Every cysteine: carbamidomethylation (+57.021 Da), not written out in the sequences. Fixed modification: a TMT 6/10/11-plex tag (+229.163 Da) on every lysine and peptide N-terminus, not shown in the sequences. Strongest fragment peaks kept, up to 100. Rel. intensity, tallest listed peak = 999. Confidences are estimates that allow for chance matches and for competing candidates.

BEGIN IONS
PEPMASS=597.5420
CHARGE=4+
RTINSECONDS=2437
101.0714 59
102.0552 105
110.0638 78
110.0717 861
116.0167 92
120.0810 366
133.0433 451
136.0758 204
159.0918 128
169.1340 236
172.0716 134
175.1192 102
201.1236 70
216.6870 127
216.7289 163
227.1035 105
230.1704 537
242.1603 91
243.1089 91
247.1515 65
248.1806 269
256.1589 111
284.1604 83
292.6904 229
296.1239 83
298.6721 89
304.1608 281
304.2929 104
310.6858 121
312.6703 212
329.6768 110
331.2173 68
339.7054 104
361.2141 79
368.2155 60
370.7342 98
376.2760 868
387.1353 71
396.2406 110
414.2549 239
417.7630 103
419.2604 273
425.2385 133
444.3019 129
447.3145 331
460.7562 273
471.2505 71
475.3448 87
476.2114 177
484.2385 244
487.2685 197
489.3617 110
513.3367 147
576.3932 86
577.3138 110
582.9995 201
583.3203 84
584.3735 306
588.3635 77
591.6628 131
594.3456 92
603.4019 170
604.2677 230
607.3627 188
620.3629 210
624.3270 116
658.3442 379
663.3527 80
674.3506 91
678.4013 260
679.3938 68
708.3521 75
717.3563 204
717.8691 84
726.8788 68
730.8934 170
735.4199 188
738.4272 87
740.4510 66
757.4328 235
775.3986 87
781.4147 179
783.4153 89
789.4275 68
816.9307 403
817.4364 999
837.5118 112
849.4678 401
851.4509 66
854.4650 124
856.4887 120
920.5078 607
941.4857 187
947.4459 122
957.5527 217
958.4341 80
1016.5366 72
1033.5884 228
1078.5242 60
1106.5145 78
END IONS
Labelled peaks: 230.17 is tag ion | 133.04 is immonium C(cam) | 658.34 is b4 | 304.16 is y2 | 414.25 is b2 | 604.27 is y5 | 717.36 is y6 | 941.49 is b7 | 476.21 is y4 | 854.47 is b6 | 947.45 is y8 | 396.24 is b2-H2O | 102.06 is immonium E | 175.12 is y1 | 594.35 is b4-CH4SO | 101.07 is immonium Q
Sequences that fit:
#1 PSPM[Oxidation]PVSPECLETLQGDER: 80%
#2 PSP[Oxidation]MPVSPECLETLQGDER: 10%
Protein: Chromogranin-A (Chga, P10354)
Organism: Rattus norvegicus
Neutral mass: 2386.139 Da

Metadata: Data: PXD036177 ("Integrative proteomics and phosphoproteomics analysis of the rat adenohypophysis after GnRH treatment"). The sample is from Rattus norvegicus. The sample: material: adenohypophysis; multiplexed conditions: negative control and GnRH (gonadorelin) treated. The protein sample was treated with trypsin for digestion. The instrument was Q Exactive HF, and the fragmentation method was HCD.